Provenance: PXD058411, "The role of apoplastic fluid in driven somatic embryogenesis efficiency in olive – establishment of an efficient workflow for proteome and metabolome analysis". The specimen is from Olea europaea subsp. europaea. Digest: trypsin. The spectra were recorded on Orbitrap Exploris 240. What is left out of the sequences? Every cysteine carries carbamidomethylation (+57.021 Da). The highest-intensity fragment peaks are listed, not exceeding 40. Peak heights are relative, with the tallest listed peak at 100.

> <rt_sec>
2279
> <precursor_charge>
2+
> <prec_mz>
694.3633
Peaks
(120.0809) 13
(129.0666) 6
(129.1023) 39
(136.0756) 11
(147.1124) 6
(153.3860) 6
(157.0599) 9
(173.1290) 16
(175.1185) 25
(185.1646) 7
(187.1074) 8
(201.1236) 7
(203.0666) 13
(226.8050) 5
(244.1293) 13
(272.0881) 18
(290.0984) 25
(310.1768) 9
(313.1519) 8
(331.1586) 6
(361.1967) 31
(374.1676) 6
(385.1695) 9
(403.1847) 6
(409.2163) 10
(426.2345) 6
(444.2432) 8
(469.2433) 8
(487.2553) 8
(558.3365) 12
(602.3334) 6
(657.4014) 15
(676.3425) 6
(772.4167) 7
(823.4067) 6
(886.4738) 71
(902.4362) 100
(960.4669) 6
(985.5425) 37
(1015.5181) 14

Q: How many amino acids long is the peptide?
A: The peptide is 13 residues long.

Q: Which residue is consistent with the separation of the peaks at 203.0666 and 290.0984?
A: With a residue mass of 87.0320, serine (S) matches the gap of 87.0318.

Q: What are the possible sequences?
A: SDSLVNDVNAVVR, probability 99%

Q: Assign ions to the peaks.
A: 175.1185 y1, 203.0666 b2, 272.0881 b3-H2O, 290.0984 b3, 385.1695 b4-H2O, 403.1847 b4, 558.3365 y5, 657.4014 y6, 886.4738 y8, 985.5425 y9

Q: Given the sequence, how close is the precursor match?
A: Theoretical m/z = 694.3624, thus error = +1.3 ppm.